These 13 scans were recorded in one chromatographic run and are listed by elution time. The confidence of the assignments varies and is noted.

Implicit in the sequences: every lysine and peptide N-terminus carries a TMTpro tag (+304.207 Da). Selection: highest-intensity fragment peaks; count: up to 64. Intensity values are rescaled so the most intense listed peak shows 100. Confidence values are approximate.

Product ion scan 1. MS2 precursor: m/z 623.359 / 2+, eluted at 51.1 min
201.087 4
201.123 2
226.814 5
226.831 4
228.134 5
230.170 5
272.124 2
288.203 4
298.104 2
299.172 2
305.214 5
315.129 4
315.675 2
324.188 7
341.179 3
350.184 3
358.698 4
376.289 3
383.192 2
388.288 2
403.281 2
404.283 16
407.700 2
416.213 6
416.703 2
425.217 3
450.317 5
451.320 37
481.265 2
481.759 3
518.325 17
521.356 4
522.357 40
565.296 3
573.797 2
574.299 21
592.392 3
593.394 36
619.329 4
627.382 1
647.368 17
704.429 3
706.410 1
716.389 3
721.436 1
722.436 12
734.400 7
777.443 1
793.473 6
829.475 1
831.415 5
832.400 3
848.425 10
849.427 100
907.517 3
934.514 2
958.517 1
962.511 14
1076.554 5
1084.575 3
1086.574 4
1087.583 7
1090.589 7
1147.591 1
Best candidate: GEQPLELR
Est. probability: 0.90
Measured neutral mass: 1244.703 Da
Peaks accounted for: 288.203: y2; 305.214: tag ion; 627.382: y5; 716.389: b4; 829.475: b5; 958.517: b6
Likely co-fragmented peptide: VNESDINAEAAK/3 at m/z 623.68, with 451.320: y1; 518.325: b2; 522.357: y2; 593.394: y3; 647.368: b3; 722.436: y4; 734.400: b4; 793.473: y5; 849.427: b5; 907.517: y6; 962.511: b6; 1076.554: b7; 1147.591: b8

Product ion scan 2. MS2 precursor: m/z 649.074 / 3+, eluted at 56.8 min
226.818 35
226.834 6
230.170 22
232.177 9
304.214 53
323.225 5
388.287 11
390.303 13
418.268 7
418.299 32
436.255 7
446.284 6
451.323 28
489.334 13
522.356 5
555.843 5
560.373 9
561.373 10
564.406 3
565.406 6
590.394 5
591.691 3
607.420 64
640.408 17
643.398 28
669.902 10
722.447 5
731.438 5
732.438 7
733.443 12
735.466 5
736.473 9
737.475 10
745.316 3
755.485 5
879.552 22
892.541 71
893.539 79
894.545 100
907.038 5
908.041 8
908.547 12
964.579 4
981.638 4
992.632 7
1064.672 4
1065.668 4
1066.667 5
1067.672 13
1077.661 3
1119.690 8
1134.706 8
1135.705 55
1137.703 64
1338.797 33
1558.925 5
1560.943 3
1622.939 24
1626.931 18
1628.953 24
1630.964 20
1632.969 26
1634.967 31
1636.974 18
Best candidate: MKLEIDKR
Est. probability: 0.99
Measured neutral mass: 1944.200 Da
Peaks accounted for: 304.214: y2^2; 418.268: y4^2; 436.255: b1; 555.843: b4^2; 590.394: y2-NH3; 607.420: y2; 643.398: precursor-NH3^3; 669.902: b6^2; 722.447: y3; 755.485: y7^2; 964.579: y5; 981.638: b3; 1077.661: y6; 1338.797: b6

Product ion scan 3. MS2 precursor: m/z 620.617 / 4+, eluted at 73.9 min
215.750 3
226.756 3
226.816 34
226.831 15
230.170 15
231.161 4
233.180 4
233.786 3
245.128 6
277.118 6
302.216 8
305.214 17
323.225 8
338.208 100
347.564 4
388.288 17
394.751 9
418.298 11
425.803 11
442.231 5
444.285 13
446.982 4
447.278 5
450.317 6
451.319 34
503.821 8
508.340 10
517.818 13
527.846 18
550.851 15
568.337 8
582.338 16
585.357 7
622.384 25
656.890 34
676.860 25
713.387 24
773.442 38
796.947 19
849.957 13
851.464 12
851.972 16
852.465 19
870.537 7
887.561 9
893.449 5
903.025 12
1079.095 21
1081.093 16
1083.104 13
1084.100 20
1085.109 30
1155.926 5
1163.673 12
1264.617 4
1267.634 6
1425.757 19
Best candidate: RVDLVFEFDKGNK
Est. probability: 0.99
Measured neutral mass: 2478.439 Da
Peaks accounted for: 231.161: b1^2; 277.118: int. FE; 305.214: tag ion; 338.208: b3^2; 394.751: b4^2; 444.285: b5^2; 451.319: y1; 517.818: b6^2; 527.846: y4^2; 582.338: b7^2; 585.357: y5^2; 622.384: y3; 713.387: b9^2; 796.947: y8^2; 870.537: b5-NH3; 887.561: b5; 903.025: y10^2; 1163.673: b7; 1425.757: b9

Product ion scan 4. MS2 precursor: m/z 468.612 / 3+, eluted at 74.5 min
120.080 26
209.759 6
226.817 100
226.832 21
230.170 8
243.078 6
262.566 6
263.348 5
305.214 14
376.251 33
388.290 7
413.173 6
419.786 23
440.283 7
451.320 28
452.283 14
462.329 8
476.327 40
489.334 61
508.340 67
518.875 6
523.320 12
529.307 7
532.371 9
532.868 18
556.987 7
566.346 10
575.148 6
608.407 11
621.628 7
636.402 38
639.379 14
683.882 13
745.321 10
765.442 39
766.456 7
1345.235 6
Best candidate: ALFEMGK
Est. probability: 0.99
Measured neutral mass: 1402.814 Da
Peaks accounted for: 120.080: imm. F; 305.214: tag ion; 376.251: b1; 451.320: y1; 489.334: b2; 508.340: y2; 608.407: a3; 636.402: b3; 639.379: y3; 765.442: b4

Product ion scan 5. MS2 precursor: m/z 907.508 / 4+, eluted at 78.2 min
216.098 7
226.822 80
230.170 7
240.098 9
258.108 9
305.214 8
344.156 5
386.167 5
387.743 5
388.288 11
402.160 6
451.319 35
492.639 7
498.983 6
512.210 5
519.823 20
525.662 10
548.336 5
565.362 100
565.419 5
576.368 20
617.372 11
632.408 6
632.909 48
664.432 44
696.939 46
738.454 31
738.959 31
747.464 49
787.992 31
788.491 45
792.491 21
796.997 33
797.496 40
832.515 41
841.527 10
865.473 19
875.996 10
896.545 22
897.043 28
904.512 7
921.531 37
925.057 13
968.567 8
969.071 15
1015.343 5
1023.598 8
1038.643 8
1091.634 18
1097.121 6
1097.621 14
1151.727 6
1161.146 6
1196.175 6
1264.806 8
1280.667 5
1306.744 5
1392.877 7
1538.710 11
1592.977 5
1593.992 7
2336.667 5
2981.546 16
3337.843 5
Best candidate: KVSDLIQTVAQGSQEQSQGIEQVNK
Est. probability: 0.99
Measured neutral mass: 3626.003 Da
Peaks accounted for: 216.098: int. SQ; 240.098: int. QE-H2O; 258.108: int. QE; 305.214: tag ion; 344.156: int. QSQ; 386.167: int. QEQ; 402.160: int. GSQE; 451.319: y1; 519.823: b4^2; 548.336: y2-NH3; 565.362: y2; 576.368: b5^2; 632.909: b6^2; 664.432: y3; 696.939: b7^2; 738.454: b8-H2O^2; 738.959: b8-H2O^2 iso1; 747.464: b8^2; 787.992: b9-H2O^2; 788.491: b9-NH3^2; 792.491: y4; 796.997: b9^2; 797.496: b9^2 iso1; 832.515: b10^2; 896.545: b11^2; 897.043: b11^2 iso1; 904.512: y5-NH3; 921.531: y5; 925.057: b12^2; 968.567: b13^2; 969.071: b13^2 iso1; 1023.598: b14-H2O^2; 1038.643: b4; 1091.634: y7; 1097.121: b15^2; 1097.621: b15^2 iso1; 1151.727: b5; 1161.146: b16^2; 1264.806: b6; 1392.877: b7; 1592.977: b9; 1593.992: b9 iso1

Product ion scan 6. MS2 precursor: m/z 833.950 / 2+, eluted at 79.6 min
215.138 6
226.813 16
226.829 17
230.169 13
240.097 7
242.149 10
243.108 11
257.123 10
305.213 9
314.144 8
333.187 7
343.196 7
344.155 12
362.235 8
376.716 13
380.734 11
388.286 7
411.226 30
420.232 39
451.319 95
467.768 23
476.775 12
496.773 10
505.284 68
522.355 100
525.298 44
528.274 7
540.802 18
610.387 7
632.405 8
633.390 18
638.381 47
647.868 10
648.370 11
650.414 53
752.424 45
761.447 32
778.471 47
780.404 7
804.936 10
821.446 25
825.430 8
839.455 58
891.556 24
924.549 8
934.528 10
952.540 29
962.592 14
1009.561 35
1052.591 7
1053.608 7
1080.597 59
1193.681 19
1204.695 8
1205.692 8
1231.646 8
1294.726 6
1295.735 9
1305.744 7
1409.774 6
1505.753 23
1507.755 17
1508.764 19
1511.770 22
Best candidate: MNVMLLAAGEGTR
Est. probability: 0.70
Not ruled out: other [0.30]
Measured neutral mass: 1665.885 Da
Peaks accounted for: 305.213: tag ion; 333.187: y3; 780.404: b4; 825.430: precursor-NH3^2; 1205.692: b9; 1231.646: y12
Likely co-fragmented peptide: GYINSLGALTGGQALQQAK/3 at m/z 833.48, with 451.319: y1; 522.355: y2; 525.298: b2; 638.381: b3; 650.414: y3; 752.424: b4; 778.471: y4; 839.455: b5; 891.556: y5; 952.540: b6; 962.592: y6; 1009.561: b7; 1080.597: b8; 1193.681: b9; 1204.695: y9; 1294.726: b10; 1305.744: y10

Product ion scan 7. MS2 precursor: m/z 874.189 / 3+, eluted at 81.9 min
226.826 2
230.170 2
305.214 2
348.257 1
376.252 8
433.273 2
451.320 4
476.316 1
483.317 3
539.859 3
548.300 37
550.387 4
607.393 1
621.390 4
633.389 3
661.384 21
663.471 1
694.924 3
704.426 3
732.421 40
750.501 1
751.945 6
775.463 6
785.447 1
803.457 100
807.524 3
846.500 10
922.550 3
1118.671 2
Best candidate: KVEIYFNPVDGSIVK
Est. probability: 0.90
Measured neutral mass: 2619.545 Da
Peaks accounted for: 305.214: tag ion; 451.320: y1; 483.317: b3^2; 539.859: b4^2; 550.387: y2; 621.390: b5^2; 663.471: y3; 694.924: b6^2; 750.501: y4; 751.945: b7^2; 807.524: y5; 922.550: y6; 1118.671: y8

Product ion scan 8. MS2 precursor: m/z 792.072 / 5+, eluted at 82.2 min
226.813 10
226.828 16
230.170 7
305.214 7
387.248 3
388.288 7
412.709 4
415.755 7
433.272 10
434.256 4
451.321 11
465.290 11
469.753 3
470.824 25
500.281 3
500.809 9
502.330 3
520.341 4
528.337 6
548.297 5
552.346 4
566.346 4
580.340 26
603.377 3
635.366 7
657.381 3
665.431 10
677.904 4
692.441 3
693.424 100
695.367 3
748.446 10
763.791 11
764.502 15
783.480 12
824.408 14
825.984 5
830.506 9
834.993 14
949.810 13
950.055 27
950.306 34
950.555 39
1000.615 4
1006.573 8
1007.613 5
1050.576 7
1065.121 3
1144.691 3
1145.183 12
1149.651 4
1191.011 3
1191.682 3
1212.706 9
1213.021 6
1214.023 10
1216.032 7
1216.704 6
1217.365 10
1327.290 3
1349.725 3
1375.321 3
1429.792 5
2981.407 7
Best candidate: ENFELLVSKPTVVFKEENGKK
Est. probability: 0.90
Measured neutral mass: 3955.324 Da
Peaks accounted for: 305.214: tag ion; 434.256: b1; 451.321: y1; 470.824: y3^2; 548.297: b2; 695.367: b3; 824.408: b4; 825.984: b9-H2O^2; 834.993: b9^2; 1050.576: b6; 1144.691: y12^2; 1149.651: b7

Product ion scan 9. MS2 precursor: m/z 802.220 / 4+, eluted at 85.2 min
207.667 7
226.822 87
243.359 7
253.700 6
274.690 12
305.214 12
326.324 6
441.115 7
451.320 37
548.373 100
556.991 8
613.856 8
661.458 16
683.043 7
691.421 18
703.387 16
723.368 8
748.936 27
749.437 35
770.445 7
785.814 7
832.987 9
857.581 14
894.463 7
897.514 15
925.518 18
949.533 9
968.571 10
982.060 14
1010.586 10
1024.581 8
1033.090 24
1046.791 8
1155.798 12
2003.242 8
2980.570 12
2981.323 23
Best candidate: SMAELLKDPAQGLTPTSPVIPK
Est. probability: 0.99
Measured neutral mass: 3204.851 Da
Peaks accounted for: 274.690: y2^2; 305.214: tag ion; 451.320: y1; 548.373: y2; 661.458: y3; 691.421: b7^2; 723.368: b4; 748.936: b8^2; 749.437: b8^2 iso1; 832.987: b10^2; 857.581: y5; 925.518: b12^2; 949.533: b6; 982.060: b13^2

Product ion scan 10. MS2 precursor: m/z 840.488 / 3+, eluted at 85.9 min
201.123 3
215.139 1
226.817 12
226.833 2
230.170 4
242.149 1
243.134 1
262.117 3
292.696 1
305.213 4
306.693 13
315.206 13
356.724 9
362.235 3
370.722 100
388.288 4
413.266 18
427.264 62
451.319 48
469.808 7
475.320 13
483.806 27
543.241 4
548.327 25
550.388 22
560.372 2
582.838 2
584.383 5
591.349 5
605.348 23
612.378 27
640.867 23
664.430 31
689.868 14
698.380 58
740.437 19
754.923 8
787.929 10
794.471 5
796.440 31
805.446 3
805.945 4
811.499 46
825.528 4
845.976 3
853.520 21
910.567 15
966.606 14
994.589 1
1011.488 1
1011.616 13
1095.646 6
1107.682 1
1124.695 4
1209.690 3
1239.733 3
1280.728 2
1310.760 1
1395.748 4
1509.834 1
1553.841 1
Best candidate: GLHQIIENADLTVFNVK
Est. probability: 0.99
Measured neutral mass: 2518.442 Da
Peaks accounted for: 201.123: int. TV; 215.139: int. LT; 242.149: int. QI; 243.134: int. IE; 262.117: int. FN; 305.213: tag ion; 306.693: b3^2; 362.235: b1; 370.722: b4^2; 427.264: b5^2; 451.319: y1; 475.320: b2; 483.806: b6^2; 548.327: b7^2; 550.388: y2; 584.383: a3; 605.348: b8^2; 612.378: b3; 640.867: b9^2; 664.430: y3; 689.868: b10-NH3^2; 698.380: b10^2; 740.437: b4; 754.923: b11^2; 794.471: y4-NH3; 796.440: b12-H2O^2; 805.446: b12^2; 805.945: b12^2 iso1; 811.499: y4; 825.528: a5; 845.976: b13-H2O^2; 853.520: b5; 910.567: y5; 966.606: b6; 994.589: y6-NH3; 1011.616: y6; 1095.646: b7; 1107.682: y7-NH3; 1124.695: y7; 1209.690: b8; 1239.733: y8; 1280.728: b9; 1310.760: y9; 1395.748: b10; 1553.841: y11

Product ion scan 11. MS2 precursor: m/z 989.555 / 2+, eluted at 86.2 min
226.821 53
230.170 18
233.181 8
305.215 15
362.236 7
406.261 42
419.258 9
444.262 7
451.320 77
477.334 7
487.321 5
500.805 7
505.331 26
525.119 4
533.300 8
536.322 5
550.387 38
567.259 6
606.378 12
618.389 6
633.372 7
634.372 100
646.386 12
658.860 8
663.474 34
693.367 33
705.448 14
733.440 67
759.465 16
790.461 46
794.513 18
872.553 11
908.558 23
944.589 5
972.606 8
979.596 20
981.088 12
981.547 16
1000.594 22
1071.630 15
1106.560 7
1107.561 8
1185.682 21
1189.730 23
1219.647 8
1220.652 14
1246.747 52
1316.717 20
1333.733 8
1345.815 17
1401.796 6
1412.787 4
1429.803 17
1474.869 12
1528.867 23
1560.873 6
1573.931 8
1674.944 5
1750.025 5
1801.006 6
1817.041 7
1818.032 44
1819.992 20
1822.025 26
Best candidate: NNLILALNDGSFNLR
Est. probability: 0.90
Measured neutral mass: 1977.095 Da
Peaks accounted for: 305.215: tag ion; 419.258: b1; 533.300: b2; 618.389: a3; 646.386: b3; 693.367: y6; 759.465: b4; 872.553: b5; 1106.560: y10; 1107.561: y10 iso1; 1219.647: y11; 1401.796: a11; 1429.803: b11
Likely co-fragmented peptide: TVEVGPLANMLVK/2 at m/z 990.10, with 451.320: y1; 505.331: b2; 550.387: y2; 634.372: b3; 663.474: y3; 733.440: b4; 790.461: b5; 794.513: y4; 908.558: y5; 979.596: y6; 1000.594: b7; 1185.682: b9; 1189.730: y8; 1246.747: y9; 1316.717: b10; 1345.815: y10; 1474.869: y11; 1528.867: b12; 1573.931: y12

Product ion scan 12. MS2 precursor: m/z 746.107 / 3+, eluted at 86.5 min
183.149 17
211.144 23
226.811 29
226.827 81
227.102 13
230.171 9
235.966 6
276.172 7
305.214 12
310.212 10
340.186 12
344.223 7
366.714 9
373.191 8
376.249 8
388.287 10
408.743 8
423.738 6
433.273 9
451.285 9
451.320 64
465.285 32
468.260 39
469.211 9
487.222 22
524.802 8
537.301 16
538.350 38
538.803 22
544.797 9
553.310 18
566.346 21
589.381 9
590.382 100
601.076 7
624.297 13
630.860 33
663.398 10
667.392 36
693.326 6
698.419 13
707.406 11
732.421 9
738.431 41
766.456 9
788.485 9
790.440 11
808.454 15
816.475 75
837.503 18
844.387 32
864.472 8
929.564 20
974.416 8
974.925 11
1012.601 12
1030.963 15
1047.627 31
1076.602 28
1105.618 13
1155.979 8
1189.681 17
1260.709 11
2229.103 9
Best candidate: TLAPEIM[Oxidation]IPLVATDK
Est. probability: 0.99
Measured neutral mass: 2235.299 Da
Peaks accounted for: 305.214: tag ion; 310.212: int. PLV; 340.186: int. PEI; 451.320: y1; 487.222: int. PEIM[Oxidation]; 566.346: y2; 590.382: b3; 667.392: y3; 738.431: y4; 788.485: a5; 816.475: b5; 837.503: y5; 929.564: b6; 1012.601: b7-CH4SO; 1047.627: y7; 1076.602: b7; 1189.681: b8
Likely co-fragmented peptide: AVSTSNALGLMQMIPPTAQEVSK/4 at m/z 746.16, with 538.350: y2; 663.398: b4; 864.472: b6; 1105.618: b9; 1260.709: y9

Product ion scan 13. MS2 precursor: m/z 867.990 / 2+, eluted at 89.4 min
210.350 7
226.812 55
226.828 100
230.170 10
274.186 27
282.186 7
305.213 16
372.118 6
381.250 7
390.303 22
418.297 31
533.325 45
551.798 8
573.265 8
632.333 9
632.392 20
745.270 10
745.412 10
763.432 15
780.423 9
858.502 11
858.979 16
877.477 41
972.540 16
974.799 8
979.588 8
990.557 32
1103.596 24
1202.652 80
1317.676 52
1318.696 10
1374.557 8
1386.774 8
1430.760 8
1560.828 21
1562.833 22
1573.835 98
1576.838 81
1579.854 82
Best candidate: IDVMNLLTQEVR
Est. probability: 0.99
Measured neutral mass: 1733.965 Da
Peaks accounted for: 274.186: y2; 305.213: tag ion; 390.303: a1; 418.297: b1; 533.325: b2; 632.333: y5; 632.392: b3; 745.412: y6; 763.432: b4; 858.502: y7; 858.979: precursor-H2O^2; 877.477: b5; 972.540: y8; 990.557: b6; 1202.652: y10; 1317.676: y11

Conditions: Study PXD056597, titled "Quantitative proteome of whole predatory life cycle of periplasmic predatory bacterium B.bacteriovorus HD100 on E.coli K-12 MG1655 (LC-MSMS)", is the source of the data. The origin of the sample is Bdellovibrio bacteriovorus HD100. The sample: strain: HD100 and K-12 MG1655; material: cell pellet; genotype: wild type; medium: Ca/HEPES buffer. Protease for the digest: trypsin. Mass spectrometer used: Orbitrap Fusion Lumos.